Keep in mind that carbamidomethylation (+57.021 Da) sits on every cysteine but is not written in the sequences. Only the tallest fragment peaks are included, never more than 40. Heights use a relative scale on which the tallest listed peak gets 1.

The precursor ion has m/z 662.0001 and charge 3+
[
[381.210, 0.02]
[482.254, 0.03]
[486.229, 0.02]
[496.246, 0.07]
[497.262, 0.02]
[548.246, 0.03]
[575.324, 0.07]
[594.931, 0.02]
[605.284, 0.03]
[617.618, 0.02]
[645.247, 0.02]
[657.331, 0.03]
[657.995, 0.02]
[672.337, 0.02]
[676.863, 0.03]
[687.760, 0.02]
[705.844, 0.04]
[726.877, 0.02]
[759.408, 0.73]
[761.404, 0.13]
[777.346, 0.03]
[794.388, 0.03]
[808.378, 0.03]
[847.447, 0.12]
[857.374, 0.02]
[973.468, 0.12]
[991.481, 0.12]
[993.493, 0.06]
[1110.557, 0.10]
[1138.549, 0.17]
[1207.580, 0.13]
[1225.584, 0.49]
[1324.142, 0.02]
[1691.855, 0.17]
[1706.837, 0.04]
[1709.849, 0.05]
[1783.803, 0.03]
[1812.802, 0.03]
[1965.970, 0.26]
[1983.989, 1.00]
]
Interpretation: YIEHFSK[hydroxyisobutyryl]FSPSPLSMK (confidence 0.40)
Neutral mass: 1982.978 Da
What each peak is:
b7 2+ 496.25
y9 2+ 497.26
y5 575.32
y7 759.41
b6 777.35
b7-H2O 973.47
b7 991.48
y9 993.49
a8 1110.56
b8 1138.55
b9-H2O 1207.58
b9 1225.58
b14 1706.84
p 1983.99

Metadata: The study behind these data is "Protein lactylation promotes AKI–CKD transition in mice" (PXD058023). Organism of origin: Mus musculus. Enzymatic digestion was performed using trypsin. The mass spectrometer was timsTOF Pro. The software merged each recognised isotope cluster into one peak at charge 1.